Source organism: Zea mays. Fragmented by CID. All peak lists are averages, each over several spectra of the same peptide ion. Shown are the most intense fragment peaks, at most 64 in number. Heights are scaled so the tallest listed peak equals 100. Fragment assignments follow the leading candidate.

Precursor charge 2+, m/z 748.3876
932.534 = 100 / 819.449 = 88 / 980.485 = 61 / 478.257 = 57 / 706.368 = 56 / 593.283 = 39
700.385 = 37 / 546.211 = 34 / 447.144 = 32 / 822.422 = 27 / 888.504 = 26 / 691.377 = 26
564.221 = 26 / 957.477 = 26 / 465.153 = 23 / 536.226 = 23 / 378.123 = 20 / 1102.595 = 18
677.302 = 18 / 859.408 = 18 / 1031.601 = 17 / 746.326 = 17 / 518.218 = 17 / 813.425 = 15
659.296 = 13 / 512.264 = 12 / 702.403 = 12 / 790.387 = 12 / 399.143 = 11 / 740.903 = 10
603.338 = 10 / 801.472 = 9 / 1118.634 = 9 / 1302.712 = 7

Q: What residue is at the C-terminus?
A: Lysine [K].

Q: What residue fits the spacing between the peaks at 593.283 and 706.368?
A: The peaks are 113.085 apart, matching leucine or isoleucine (L/I) with residue mass 113.084.

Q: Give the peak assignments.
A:
ion	m/z
y4	478.257
y5 +D	593.283
y6 +L	706.368
y7 +L	819.449
y8 +I	932.534
y9 +V	1031.601
y10 +S	1118.634
b3 +FDD	378.123
b4 +S	465.153
b5 +V	564.221
b6 +I	677.302
b7 +L	790.387
b4-H2O	447.144
b5-H2O	546.211
b6-H2O	659.296
a5	536.226

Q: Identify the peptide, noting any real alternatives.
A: FDDSVILLDPYAK
Est. probability: 0.99

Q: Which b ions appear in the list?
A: b3, b4, b5, b6 and b7.

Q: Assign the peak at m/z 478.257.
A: m/z 478.257 is identified as y4, representing the last 4 residues (PYAK), charge 1+.

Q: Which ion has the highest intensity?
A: The ion observed at m/z 932.534 is y8. It represents the last 8 residues (ILLDPYAK), charge 1+.

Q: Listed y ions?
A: y4, y5, y6, y7, y8, y9 and y10.